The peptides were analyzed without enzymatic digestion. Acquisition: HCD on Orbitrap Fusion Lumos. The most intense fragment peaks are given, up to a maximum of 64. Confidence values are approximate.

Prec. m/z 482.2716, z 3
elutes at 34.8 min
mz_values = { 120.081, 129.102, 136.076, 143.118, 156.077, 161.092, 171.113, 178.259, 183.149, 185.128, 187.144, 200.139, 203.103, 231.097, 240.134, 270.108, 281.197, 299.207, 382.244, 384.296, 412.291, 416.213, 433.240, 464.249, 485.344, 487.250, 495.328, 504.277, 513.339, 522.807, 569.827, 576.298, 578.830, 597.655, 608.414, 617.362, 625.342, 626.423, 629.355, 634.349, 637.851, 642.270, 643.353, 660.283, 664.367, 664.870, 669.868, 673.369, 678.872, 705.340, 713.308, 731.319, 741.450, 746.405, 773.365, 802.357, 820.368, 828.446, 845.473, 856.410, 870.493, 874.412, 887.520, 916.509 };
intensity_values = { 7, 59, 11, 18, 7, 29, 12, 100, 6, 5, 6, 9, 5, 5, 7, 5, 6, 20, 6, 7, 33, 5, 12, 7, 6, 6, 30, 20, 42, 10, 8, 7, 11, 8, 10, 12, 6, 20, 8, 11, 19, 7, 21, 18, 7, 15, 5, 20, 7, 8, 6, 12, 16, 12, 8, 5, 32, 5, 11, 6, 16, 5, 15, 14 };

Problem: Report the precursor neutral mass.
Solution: Applying (m/z − 1.00728) × 3 yields 1443.793 Da.

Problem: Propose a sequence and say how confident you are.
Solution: VATEKAVELAANTK
Probability correct: 99%
Could also be: nothing close

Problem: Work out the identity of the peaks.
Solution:
y1-H2O+: 129.102
y5+: 504.277
y13++: 673.369
y12++: 637.851
a2+: 143.118
y9+: 916.509
b2+: 171.113
y6+: 617.362
y7+: 746.405
y4+: 433.240
y8+: 845.473
y10++: 522.807
y13-H2O++: 664.367
y5-NH3+: 487.250
b8+: 828.446
y4-NH3+: 416.213
Probable co-eluting peptide: KAVLTIDEKGTEAA (3+, m/z 482.60): y2+ 161.092, b2+ 200.139, b3+ 299.207, b4+ 412.291, b5+ 513.339, y6+ 576.298, b6+ 626.423, y7+ 705.340, b7+ 741.450, y8+ 820.368, b8+ 870.493